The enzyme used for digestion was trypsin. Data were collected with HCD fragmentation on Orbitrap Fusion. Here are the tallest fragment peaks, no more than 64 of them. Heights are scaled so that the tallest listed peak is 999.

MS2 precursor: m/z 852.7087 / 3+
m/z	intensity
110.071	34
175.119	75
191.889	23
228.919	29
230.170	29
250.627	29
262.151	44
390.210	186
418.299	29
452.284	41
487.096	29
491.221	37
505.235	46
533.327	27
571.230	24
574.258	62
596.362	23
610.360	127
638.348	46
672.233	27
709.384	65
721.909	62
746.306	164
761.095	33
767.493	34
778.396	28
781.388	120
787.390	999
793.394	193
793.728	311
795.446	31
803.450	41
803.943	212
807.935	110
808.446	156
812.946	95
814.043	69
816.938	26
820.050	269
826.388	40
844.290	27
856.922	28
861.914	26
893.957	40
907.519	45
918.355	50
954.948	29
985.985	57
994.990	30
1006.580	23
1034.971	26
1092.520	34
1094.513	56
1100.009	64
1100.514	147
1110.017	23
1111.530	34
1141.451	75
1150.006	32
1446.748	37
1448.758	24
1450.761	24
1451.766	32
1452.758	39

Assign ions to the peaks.
* 175.119 = y1
* 262.151 = y2
* 390.210 = y3
* 452.284 = b1
* 505.235 = y4
* 574.258 = y5-H3PO4
* 610.360 = b9++
* 638.348 = b3
* 672.233 = y5
* 709.384 = b4
* 721.909 = b12-H3PO4++
* 746.306 = y7-H3PO4
* 807.935 = b14-H3PO4++
* 808.446 = b5
* 820.050 = p-H3PO4+++
* 844.290 = y7
* 856.922 = b14++
* 893.957 = b16-H3PO4++
* 907.519 = b6
* 918.355 = y9-H3PO4
* 1006.580 = b7
* 1034.971 = b18-H3PO4++

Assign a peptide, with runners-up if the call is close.
* (tmtpro)-FGEAVVVGRPGS(ph)GDGDS(ph)DQSR, 99%

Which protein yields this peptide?
Voltage-dependent R-type calcium channel subunit alpha-1E (Cacna1e, Q61290), residues 4 to 24.

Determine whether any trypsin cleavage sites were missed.
Missed sites: 0.

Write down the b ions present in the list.
b1, b3, b4, b5, b6, b7, b9 and b14.

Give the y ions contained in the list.
y1, y2, y3, y4, y5 and y7.